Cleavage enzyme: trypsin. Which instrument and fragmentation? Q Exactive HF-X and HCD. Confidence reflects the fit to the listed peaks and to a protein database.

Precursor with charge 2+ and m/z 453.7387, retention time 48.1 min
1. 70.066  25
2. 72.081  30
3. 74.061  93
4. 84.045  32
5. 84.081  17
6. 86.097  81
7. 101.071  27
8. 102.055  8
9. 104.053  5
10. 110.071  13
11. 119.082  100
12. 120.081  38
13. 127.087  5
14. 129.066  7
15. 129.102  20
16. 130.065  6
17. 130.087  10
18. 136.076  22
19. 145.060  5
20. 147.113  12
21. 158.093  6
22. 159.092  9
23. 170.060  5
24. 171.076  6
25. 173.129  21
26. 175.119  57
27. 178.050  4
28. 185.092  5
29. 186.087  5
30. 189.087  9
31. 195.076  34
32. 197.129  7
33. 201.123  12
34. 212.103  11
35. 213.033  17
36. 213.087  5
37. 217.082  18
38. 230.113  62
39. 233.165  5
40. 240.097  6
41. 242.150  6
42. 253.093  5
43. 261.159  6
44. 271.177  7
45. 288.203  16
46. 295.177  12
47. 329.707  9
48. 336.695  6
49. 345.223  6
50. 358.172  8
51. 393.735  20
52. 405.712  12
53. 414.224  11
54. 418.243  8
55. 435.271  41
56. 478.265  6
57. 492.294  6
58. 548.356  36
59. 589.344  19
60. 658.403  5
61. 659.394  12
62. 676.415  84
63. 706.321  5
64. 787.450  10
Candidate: TDTPFLGR
Estimated probability: 95%
Calculated monoisotopic mass: 905.4607 Da; Mass error: +2.4 ppm; Bonds covered: 5 of 7; Observed mass: 905.463 Da
Fragment matches: 70.066 imm(P) | 74.061 a(1) | 86.097 imm(L/I) | 120.081 imm(F) | 158.093 y(1)-NH3 | 175.119 y(1) | 189.087 a(2) | 217.082 b(2) | 295.177 y(5)²⁺ | 336.695 y(6)-H2O²⁺ | 345.223 y(3) | 492.294 y(4) | 589.344 y(5)